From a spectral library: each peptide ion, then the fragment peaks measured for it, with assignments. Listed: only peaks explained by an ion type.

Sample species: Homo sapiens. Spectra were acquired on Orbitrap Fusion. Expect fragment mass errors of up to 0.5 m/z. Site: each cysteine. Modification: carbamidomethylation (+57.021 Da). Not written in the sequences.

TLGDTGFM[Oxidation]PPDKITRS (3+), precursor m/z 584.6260
187.17 999 a2
215.13 148 b2
457.48 84 y8(2+)
476.31 31 y4
566.17 126 b11-H2O(2+) or b11-NH3(2+)
632.98 44 y11(2+)
769.26 116 y14(2+)
816.38 41 y7
913.48 302 y8
914.55 145 y8 13C
1060.60 46 y9
Probability correct: 99%

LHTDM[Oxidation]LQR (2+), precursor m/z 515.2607
157.18 59 y1-H2O
175.14 213 y1
223.20 909 a2
251.18 878 b2
352.30 45 b3
467.28 63 b4
506.46 282 precursor-H2O(2+)
563.36 368 y4
564.30 68 y4 13C
678.38 146 y5
679.37 36 y5 13C
761.42 81 y6-H2O
779.42 999 y6
780.42 428 y6 13C
Probability correct: 85%
Runners-up: HLTDM[Oxidation]LQR (10%)